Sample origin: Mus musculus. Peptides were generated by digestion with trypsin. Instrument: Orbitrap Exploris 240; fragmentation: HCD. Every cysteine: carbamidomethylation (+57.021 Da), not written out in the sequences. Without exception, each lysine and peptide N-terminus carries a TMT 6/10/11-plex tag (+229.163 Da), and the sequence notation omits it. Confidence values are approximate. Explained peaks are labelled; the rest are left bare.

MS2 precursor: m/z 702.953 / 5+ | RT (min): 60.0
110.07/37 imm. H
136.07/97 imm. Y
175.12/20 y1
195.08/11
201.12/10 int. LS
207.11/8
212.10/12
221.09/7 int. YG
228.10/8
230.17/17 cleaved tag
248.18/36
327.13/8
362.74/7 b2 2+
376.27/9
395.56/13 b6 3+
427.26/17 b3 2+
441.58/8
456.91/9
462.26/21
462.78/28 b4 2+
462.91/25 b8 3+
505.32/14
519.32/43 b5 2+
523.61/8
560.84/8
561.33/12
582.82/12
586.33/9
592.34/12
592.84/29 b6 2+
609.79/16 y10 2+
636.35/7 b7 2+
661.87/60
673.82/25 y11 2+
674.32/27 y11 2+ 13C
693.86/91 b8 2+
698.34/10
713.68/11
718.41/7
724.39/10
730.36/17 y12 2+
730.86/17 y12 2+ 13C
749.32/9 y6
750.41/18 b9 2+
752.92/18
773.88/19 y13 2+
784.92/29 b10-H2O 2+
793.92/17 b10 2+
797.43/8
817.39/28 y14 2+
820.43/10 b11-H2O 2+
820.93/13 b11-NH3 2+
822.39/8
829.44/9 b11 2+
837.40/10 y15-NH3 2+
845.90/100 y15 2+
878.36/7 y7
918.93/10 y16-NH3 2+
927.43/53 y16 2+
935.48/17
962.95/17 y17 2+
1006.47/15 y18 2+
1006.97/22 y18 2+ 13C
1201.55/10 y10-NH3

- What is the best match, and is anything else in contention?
  KHEALM[+15.9949]SDLSAYGSSIQALREQAQSCR, 99%

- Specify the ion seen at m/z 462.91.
  That peak, m/z 462.91, is b8 3+: the first 8 residues (KHEALMSD), charge 3+.

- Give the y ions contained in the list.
  y1, y6, y7, y10, y11, y12, y13, y14, y15, y16, y17 and y18.

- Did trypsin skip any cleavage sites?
  2, C-terminal to K1 and R20.

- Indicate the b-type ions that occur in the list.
  b2, b3, b4, b5, b6, b7, b8, b9, b10 and b11.